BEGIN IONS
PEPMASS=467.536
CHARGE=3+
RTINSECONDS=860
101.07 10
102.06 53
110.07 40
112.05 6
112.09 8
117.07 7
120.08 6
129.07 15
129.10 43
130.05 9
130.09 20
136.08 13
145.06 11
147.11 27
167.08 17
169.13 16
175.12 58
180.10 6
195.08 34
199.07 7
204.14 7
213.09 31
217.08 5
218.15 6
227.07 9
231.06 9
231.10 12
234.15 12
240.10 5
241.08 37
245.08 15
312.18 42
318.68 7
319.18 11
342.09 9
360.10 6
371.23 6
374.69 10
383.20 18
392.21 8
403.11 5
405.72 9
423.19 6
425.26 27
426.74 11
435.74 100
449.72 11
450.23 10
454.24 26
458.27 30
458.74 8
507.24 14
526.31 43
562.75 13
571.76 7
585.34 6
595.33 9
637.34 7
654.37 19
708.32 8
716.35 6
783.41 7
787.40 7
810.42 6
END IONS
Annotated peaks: y1 = 175.12, y2 = 312.18, y3 = 425.26, y4 = 526.31, y5 = 654.37, y6 = 783.41, y6^2 = 392.21, y7^2 = 449.72, y8^2 = 507.24, y9^2 = 571.76, y5-NH3 = 637.34, y5-H2O^2 = 318.68, y5-NH3^2 = 319.18, y6-H2O^2 = 383.20, y9-H2O^2 = 562.75, b2-H2O = 241.08, a1 = 102.06, a2 = 231.10, internal ED-CO = 217.08, internal ED-H2O = 227.07, internal DD = 231.06, internal ED = 245.08, internal EDD-H2O = 342.09, internal EDD = 360.10, Q immonium = 101.07, H immonium = 110.07, R-NH3 immonium = 112.09
Likeliest peptide: EEEDDEQTLHR
Probability correct: 99%
Alternatives: nothing close
Molecular formula: C55H85N17O26 | Calculated mass: 1399.5852 Da | Explained intensity: 47% | Bond coverage: 9 of 10 | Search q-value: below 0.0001 | Source protein: Immunoglobulin-binding protein 1 (IGBP1, P78318) | Species: Homo sapiens | Order not shown by the fragments: none

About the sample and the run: Source species: Homo sapiens. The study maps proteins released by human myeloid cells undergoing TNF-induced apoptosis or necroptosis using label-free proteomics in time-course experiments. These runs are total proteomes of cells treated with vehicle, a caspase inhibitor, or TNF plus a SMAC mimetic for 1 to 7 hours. Sample details: treatment: vehicle (DMSO); time: 7 h; method: label-free. Digestion was done with trypsin. MS/MS fragmentation: HCD.